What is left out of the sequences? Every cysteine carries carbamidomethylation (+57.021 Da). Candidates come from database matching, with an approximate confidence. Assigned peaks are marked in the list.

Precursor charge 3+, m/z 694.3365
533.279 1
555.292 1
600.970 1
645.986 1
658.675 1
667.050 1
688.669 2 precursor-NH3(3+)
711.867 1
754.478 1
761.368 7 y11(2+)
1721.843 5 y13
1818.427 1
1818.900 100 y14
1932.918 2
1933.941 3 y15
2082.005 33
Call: FDPSLTQK[hydroxyisobutyryl]DFFHLDER 0.35

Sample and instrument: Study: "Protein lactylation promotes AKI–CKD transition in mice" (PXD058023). Sample: Mus musculus. Sample conditions: material: kidney. Protease used: trypsin. Source instrument: timsTOF Pro. Processing: isotope clusters collapsed and converted to charge 1; other peaks left as measured.